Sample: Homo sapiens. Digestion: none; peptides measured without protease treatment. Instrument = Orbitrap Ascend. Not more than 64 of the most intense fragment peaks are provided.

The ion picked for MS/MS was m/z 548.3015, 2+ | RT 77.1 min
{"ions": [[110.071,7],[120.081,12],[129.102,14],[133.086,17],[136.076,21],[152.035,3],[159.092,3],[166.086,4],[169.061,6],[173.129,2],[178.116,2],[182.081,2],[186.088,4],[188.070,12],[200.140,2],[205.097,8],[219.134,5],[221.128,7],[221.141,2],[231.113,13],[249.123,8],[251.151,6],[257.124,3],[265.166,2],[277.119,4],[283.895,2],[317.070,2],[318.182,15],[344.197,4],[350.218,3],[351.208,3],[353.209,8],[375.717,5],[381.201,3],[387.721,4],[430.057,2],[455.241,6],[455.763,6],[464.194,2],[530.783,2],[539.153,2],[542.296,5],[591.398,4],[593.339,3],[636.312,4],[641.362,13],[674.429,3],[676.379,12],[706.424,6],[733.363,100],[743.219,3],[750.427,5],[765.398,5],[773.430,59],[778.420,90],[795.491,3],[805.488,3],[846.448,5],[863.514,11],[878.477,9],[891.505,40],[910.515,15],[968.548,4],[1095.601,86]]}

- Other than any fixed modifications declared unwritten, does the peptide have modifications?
  Negative.

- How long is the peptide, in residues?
  9 amino acid residues.

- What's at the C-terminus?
  Tryptophan (W).

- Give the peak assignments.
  [(110.071, "H immonium"), (159.092, "W immonium"), (169.061, "b2-NH3"), (186.088, "b2"), (205.097, "y1"), (318.182, "y2"), (350.218, "int. LVH"), (381.201, "b7-NH3++"), (455.241, "y3"), (455.763, "y7++"), (542.296, "b5"), (641.362, "b6"), (750.427, "a7"), (778.420, "b7"), (795.491, "y6"), (863.514, "a8"), (891.505, "b8"), (910.515, "y7"), (1095.601, "prec")]

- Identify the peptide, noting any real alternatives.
  #1 GQDKLVHLW, probability 0.99

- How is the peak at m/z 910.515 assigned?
  It is y7 at m/z 910.515: the last 7 residues (DKLVHLW), charge 1+.

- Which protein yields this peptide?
  Echinoderm microtubule-associated protein-like 2 (EML2, O95834), residues 396 to 404.

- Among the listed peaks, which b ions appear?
  b2, b5, b6, b7 and b8.

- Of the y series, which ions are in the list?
  y1, y2, y3, y6 and y7.